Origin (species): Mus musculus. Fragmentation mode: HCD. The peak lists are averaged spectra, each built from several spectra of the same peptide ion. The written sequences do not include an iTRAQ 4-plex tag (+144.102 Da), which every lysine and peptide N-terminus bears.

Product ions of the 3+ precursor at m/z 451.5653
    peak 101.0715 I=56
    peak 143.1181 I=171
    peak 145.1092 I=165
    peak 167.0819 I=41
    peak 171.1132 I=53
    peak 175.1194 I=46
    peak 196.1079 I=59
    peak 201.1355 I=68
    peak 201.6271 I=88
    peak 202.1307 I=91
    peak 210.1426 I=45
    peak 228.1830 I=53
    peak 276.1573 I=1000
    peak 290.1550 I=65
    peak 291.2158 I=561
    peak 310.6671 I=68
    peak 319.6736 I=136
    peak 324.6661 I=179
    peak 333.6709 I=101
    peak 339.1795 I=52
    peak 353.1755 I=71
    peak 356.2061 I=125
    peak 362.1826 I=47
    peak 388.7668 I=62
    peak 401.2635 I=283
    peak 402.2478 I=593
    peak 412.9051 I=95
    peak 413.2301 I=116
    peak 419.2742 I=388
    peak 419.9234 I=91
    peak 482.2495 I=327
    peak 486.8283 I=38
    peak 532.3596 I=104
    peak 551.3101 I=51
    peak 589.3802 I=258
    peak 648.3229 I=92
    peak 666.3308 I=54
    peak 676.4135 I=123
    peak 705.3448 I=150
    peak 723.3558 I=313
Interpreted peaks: 101.0715 [Q immonium]; 143.1181 [internal-GL-CO]; 145.1092 [whole tag]; 171.1132 [internal-GL]; 201.6271 [y2-NH3++]; 202.1307 [b1]; 210.1426 [y2++]; 291.2158 [y1]; 356.2061 [b3]; 401.2635 [y2-H2O]; 402.2478 [y2-NH3]; 413.2301 [b4]; 419.2742 [y2]; 482.2495 [b5-H3PO4]; 532.3596 [y3]; 589.3802 [y4]; 666.3308 [b7-H3PO4]; 676.4135 [y5]; 723.3558 [b8-H3PO4]
Match: GPGGS[+79.9663]PSGLQK
Match probability: 0.99
Close rivals: -
Mods: phosphorylation on S5; Elemental formula: C49[13C]6H94N15[15N]2O20P; Calculated mass: 1351.6741 Da; Matched intensity: 60%; Species: Mus musculus